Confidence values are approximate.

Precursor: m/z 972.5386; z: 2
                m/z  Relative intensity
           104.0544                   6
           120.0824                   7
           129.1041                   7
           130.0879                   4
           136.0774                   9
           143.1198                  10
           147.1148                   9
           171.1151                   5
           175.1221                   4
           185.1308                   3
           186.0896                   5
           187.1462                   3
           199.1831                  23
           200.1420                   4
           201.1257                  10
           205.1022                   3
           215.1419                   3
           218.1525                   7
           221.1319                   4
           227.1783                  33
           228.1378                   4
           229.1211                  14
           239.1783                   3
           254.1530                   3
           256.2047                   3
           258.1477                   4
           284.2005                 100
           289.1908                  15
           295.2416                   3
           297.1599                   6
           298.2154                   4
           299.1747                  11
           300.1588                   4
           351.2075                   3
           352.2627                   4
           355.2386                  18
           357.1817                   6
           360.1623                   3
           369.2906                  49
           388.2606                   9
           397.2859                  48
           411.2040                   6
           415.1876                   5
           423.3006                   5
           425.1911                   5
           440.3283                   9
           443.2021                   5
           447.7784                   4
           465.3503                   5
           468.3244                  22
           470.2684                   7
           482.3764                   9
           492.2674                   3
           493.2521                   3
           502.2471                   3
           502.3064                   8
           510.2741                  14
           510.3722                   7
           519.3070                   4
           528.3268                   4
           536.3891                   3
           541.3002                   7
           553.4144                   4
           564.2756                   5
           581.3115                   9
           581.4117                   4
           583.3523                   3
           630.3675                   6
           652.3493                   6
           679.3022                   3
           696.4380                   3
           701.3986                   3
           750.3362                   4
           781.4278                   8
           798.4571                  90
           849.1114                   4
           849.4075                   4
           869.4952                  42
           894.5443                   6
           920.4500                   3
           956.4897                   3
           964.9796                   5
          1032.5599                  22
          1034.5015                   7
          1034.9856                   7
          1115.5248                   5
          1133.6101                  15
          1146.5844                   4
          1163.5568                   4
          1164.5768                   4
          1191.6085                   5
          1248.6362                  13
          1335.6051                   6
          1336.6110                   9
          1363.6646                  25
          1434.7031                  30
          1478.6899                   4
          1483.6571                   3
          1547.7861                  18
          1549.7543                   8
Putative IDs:
1. ILGILADDTYAPAQNVAAK (99%)
Modified residues: none
Bonds covered: 17 of 18
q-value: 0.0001
Order taken from the database: none
Matched peaks: 129.1041 y1-H2O, 130.0879 y1-NH3, 136.0774 Y immonium, 143.1198 internal LG-CO, 147.1148 y1, 171.1151 internal LG, 185.1308 internal LA, 199.1831 a2, 200.1420 y2-H2O, 201.1257 y2-NH3, 218.1525 y2, 227.1783 b2, 256.2047 a3, 284.2005 b3, 289.1908 y3, 297.1599 internal PAQ, 298.2154 internal ILA, 300.1588 internal LAD, 355.2386 internal GILA, 369.2906 a4, 388.2606 y4, 397.2859 b4, 411.2040 internal PAQN, 415.1876 internal LADD, 482.3764 a5, 502.3064 y5, 510.2741 internal PAQNV, 510.3722 b5, 553.4144 a6, 581.3115 internal PAQNVA, 581.4117 b6, 630.3675 y6, 696.4380 b7, 701.3986 y7, 781.4278 y8-NH3, 798.4571 y8, 869.4952 y9, 1032.5599 y10, 1133.6101 y11, 1248.6362 y12, 1363.6646 y13, 1434.7031 y14, 1547.7861 y15

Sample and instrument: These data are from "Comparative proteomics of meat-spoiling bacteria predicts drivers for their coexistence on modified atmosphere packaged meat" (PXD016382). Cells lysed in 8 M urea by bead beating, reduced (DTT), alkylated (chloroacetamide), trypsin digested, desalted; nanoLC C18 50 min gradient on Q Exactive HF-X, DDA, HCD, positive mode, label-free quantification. The sample: material: bacterial cells; medium: meat simulation medium; time: exponential growth phase. Proteins were cut into peptides with trypsin. Mass spectrometer: Q Exactive HF-X. Fragmentation method: HCD.